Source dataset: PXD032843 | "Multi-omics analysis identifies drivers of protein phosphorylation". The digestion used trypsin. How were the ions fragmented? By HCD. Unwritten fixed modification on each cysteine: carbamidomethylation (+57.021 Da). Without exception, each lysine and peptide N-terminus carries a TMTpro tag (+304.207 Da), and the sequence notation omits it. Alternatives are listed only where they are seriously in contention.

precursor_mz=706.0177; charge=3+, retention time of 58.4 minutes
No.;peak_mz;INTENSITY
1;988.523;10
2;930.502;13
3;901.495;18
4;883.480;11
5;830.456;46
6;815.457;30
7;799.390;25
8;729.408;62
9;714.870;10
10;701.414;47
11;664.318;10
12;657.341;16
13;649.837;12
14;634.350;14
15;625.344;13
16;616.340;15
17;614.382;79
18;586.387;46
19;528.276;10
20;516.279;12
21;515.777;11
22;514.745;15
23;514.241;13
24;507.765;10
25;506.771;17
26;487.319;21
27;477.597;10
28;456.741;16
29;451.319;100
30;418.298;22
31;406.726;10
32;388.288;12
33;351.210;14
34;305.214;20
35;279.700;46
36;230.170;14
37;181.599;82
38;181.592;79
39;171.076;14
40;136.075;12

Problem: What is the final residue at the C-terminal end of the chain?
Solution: Lysine (K).

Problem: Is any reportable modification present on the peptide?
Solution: The answer is yes: phosphorylation on S2.

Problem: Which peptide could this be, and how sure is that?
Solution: LS(+79.97)VDNNTSATDYK
ID confidence: very high

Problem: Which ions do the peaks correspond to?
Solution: [(136.075, "Imm-Y"), (305.214, "tag ion"), (406.726, "y4-H2O++"), (418.298, "b1"), (451.319, "y1"), (487.319, "b2-H3PO4"), (586.387, "b3-H3PO4"), (614.382, "y2"), (701.414, "b4-H3PO4"), (729.408, "y3"), (799.390, "b4"), (815.457, "b5-H3PO4"), (830.456, "y4"), (883.480, "y5-H2O"), (901.495, "y5"), (988.523, "y6")]